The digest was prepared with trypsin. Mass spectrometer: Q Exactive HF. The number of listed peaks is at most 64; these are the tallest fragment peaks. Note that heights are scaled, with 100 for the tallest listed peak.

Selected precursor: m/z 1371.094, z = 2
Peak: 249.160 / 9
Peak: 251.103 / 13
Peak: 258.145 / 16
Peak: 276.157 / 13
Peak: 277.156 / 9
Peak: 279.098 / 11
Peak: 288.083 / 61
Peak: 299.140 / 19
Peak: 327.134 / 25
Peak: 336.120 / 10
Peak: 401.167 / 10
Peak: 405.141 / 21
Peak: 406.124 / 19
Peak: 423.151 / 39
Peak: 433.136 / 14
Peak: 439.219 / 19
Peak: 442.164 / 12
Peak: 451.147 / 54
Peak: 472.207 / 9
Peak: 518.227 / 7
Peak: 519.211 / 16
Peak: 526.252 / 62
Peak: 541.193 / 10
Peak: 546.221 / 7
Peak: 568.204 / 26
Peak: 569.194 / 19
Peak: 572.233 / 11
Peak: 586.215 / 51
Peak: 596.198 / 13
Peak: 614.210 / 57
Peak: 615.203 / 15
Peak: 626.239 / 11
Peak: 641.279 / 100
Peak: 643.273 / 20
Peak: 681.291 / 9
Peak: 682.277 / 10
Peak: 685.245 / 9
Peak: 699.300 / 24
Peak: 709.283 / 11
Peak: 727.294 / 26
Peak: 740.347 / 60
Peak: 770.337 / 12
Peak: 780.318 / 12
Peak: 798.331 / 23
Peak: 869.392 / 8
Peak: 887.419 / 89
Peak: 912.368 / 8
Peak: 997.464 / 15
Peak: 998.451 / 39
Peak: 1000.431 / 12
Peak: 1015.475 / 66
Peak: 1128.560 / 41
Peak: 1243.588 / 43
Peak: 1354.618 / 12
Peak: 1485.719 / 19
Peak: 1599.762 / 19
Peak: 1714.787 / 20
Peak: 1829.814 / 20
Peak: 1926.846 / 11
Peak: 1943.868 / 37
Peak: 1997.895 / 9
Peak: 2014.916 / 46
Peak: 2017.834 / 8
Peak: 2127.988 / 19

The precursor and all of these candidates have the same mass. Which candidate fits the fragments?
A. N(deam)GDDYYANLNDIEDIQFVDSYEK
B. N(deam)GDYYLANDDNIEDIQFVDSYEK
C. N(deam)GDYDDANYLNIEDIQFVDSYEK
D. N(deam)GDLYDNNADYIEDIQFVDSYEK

B; N(deam)GDYYLANDDNIEDIQFVDSYEK. b and y ion matches: 12 for A, 21 for B, 13 for C and 12 for D.

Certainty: near certain, 98%
Fragment annotation:
m/z 276.16: y2
m/z 439.22: y3
m/z 526.25: y4
m/z 641.28: y5
m/z 740.35: y6
m/z 887.42: y7
m/z 1015.48: y8
m/z 1128.56: y9
m/z 1243.59: y10
m/z 1485.72: y12
m/z 1599.76: y13
m/z 1714.79: y14
m/z 1829.81: y15
m/z 1943.87: y16
m/z 2127.99: y18
m/z 288.08: b3
m/z 451.15: b4
m/z 614.21: b5
m/z 727.29: b6
m/z 798.33: b7
m/z 912.37: b8
m/z 258.15: y2-H2O
m/z 997.46: y8-H2O
m/z 998.45: y8-NH3
m/z 1354.62: y11-H2O
m/z 1926.85: y16-NH3
m/z 433.14: b4-H2O
m/z 596.20: b5-H2O
m/z 709.28: b6-H2O
m/z 780.32: b7-H2O
m/z 423.15: a4
m/z 586.22: a5
m/z 699.30: a6
m/z 770.34: a7
m/z 249.16: int. YL-CO
m/z 251.10: int. SY
m/z 277.16: int. YL
m/z 279.10: int. DY
m/z 299.14: int. YY-CO
m/z 327.13: int. YY
m/z 336.12: int. GDY
m/z 442.16: int. DYY
m/z 472.21: int. DNIE